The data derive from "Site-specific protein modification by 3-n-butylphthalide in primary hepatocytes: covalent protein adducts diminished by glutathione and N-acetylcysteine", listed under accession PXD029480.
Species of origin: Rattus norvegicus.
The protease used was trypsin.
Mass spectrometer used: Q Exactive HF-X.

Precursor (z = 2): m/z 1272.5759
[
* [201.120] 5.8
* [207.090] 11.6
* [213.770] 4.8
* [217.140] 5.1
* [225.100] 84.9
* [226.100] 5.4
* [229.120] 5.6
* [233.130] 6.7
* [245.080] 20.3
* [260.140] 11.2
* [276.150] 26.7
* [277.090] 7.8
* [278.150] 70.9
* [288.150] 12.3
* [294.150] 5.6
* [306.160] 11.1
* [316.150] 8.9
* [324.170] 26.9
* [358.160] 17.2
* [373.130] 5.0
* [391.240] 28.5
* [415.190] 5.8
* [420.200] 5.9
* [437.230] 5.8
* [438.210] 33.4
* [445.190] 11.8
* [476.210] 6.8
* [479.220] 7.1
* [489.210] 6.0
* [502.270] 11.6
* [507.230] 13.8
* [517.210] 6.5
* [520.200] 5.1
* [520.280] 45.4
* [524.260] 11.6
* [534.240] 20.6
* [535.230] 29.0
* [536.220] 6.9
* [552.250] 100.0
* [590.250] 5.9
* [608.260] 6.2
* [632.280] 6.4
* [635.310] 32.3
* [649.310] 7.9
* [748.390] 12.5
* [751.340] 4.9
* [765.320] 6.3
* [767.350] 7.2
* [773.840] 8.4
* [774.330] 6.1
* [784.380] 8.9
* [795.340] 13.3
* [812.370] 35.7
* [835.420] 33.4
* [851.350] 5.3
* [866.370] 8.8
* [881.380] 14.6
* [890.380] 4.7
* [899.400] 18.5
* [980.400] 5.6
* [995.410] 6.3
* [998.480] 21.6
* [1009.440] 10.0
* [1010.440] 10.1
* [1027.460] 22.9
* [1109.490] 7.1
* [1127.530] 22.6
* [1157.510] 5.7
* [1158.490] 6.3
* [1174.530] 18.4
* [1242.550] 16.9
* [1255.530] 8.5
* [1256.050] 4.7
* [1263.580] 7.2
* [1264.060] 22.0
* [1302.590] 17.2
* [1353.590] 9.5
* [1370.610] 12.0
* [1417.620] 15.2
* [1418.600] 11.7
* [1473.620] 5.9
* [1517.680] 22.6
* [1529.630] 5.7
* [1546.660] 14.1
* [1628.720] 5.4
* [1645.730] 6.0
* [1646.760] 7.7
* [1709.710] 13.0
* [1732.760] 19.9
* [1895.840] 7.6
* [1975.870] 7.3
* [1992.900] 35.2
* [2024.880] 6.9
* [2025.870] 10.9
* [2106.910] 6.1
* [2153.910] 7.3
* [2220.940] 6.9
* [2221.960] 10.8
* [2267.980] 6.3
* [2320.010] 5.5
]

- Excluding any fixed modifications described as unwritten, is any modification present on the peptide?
  Modifications to report: none.

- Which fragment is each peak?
  - 207.09: b2-H2O
- 225.10: b2
- 229.12: int. LD
- 278.15: y2
- 306.16: b3-H2O
- 316.15: int. SLD
- 324.17: b3
- 358.16: int. LDE
- 391.24: y3
- 420.20: b4-H2O
- 438.21: b4
- 445.19: int. SLDE
- 489.21: int. NNPY
- 502.27: y4-H2O
- 520.28: y4
- 524.26: a5
- 534.24: b5-H2O
- 535.23: b5-NH3
- 552.25: b5
- 632.28: b6-NH3
- 635.31: y5
- 649.31: b6
- 748.39: y6
- 751.34: int. PYSQFQ
- 765.32: b13-NH3²⁺
- 773.84: b13²⁺
- 784.38: a7
- 795.34: b7-NH3
- 812.37: b7
- 835.42: y7
- 881.38: b8-H2O
- 890.38: b15-NH3²⁺
- 899.40: b8
- 998.48: y8
- 1009.44: b9-H2O
- 1010.44: b9-NH3
- 1027.46: b9
- 1127.53: y9
- 1157.51: b10-NH3
- 1174.53: b10
- 1242.55: y10
- 1263.58: precursor-H2O²⁺
- 1264.06: precursor-NH3²⁺
- 1302.59: b11
- 1353.59: y11-NH3
- 1370.61: y11
- 1417.62: b12
- 1517.68: y12
- 1529.63: b13-NH3
- 1546.66: b13
- 1628.72: y13-NH3
- 1645.73: y13
- 1709.71: b14
- 1732.76: y14
- 1895.84: y15
- 1975.87: y16-NH3
- 1992.90: y16
- 2024.88: b17
- 2025.87: b17 13C
- 2106.91: y17
- 2153.91: b18
- 2220.94: y18
- 2221.96: y18 13C
- 2320.01: y19

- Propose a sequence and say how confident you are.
  HSVNNPYSQFQDEYSLDEIMK (confidence 0.99)

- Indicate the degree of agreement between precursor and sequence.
  With a calculated m/z of 1272.5710, the error comes to +3.8 ppm.

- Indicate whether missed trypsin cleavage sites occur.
  Zero.